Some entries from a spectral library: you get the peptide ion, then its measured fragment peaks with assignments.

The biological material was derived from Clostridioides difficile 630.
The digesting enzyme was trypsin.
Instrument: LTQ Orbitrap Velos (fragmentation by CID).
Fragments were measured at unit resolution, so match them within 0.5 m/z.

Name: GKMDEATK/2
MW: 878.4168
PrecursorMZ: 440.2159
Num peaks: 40
129.12 102 y1-H2O
147.17 46 y1
169.19 37 b2-NH3
179.11 47
186.12 149 b2
237.22 39
265.24 37
299.17 42 b3-H2O
317.21 53 b3
319.25 75 y3
346.33 54
388.37 210
395.18 73
403.31 77
407.37 126
408.54 63
409.41 37
412.05 94 y7^2+
413.35 51
414.36 57 b4-H2O
415.95 40
417.10 76
417.97 63
421.36 256
422.42 375
423.33 138
425.47 73
430.53 361
431.47 582 prec-H2O^2+
432.27 157
433.34 39
448.30 91 y4
561.32 53 b5
563.34 211 y5
564.35 52 y5 isotope
676.46 50 y6-H2O
691.33 65
694.42 999 y6
695.39 277 y6 isotope
733.46 72 b7
Reliability: 0.99

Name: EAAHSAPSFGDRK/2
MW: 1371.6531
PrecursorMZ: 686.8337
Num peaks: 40
274.14 220
429.20 57
431.09 86
478.24 64 b5-H2O
496.22 52 b5
531.24 46
549.30 92 b6-H2O
551.47 133 y10^2+
567.20 94 b6
586.67 51
591.67 72
592.49 67
604.64 55
613.68 130
614.32 72
622.55 212 y12^2+ or y5
623.33 172
634.30 68
643.34 45
651.34 72
652.29 122
655.42 58
656.45 77
659.48 57
660.52 53
668.57 499
669.38 611
670.35 373
677.72 999 prec-H2O^2+
678.36 597
775.40 70
806.42 298 y7
807.44 100 y7 isotope
874.60 48
877.53 122 y8
878.50 46 y8 isotope
964.54 173 y9
965.62 78 y9 isotope
1070.51 60 b11
1125.49 79
Reliability: 0.99

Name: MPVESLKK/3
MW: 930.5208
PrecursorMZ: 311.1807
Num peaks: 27
104.05 59
129.10 13
198.10 13
238.29 18
267.56 23
275.23 28 y2
289.29 24
292.10 19
293.24 31
295.28 47
298.54 18
299.51 11
301.54 31
302.30 30
304.58 18
305.36 32 prec-H2O^3+
352.39 36 y6^2+
381.11 13
392.00 40
392.97 11
399.90 15
400.91 999 y7^2+
401.85 18
416.45 12
427.89 20
447.47 53
482.97 10
Reliability: 0.99